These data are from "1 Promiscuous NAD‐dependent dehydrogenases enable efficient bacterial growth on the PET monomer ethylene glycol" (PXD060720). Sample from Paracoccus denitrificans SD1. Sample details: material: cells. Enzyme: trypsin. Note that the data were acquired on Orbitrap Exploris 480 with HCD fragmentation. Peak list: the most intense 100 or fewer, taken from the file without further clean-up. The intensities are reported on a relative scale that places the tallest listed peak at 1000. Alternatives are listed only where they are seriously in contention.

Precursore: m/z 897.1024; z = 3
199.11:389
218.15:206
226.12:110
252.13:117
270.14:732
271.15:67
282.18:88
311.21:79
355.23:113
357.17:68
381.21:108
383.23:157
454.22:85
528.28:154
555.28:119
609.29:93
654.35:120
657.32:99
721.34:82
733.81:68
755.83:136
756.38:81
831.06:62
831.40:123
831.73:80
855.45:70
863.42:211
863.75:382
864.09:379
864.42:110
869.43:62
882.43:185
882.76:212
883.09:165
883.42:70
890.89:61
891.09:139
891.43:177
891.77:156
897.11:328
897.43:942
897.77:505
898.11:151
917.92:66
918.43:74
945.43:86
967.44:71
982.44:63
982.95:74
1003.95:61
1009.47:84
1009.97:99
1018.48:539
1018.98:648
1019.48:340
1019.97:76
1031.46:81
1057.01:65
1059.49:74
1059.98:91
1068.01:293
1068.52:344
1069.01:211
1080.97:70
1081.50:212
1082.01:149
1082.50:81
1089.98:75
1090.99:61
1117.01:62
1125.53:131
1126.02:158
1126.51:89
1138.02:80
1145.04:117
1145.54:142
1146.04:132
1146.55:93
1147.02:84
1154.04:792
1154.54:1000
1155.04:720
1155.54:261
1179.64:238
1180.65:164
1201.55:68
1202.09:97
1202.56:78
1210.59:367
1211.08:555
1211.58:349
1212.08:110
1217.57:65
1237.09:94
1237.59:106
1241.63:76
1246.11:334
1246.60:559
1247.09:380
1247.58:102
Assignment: TPALGDVPYAVQMEPNLVVEFYAK with a potassium ion in place of a proton (+37.956 Da); the site is not settled
Probability correct: 90%
Observed mass: 2688.285 Da
Peaks accounted for:
y2+	218.15
y3+	381.21
y4+	528.28
y5+	657.32
y7+	855.45
y10+	1179.64
y17++	1018.48
y18++	1068.01
y19++	1125.53
y20++	1154.04
y21++	1210.59
y22++	1246.11
y23+++	863.42
b2+	199.11
b3+	270.14
b4+	383.23
b6+	555.28
b7+	654.35
y17-H2O++	1009.47
y19-NH3++	1117.01
y20-H2O++	1145.04
y22-H2O++	1237.09
b3-H2O+	252.13
a4+	355.23
prec+++	897.11
int PAL	282.18
b3+ isotope	271.15
y23+++ isotope	863.75
y23+++ 2nd isotope	864.09
y23+++ 3rd isotope	864.42
y17-H2O++ isotope	1009.97
y17++ isotope	1018.98
y17++ 2nd isotope	1019.48
y18++ isotope	1068.52
y18++ 2nd isotope	1069.01
y20-H2O++ isotope	1145.54
y20-H2O++ 2nd isotope	1146.04
y20++ isotope	1154.54
y20++ 2nd isotope	1155.04
y20++ 3rd isotope	1155.54
y10+ isotope	1180.65
y21++ isotope	1211.08
y21++ 2nd isotope	1211.58
y21++ 3rd isotope	1212.08
y22-H2O++ isotope	1237.59
y22++ isotope	1246.60
y22++ 2nd isotope	1247.09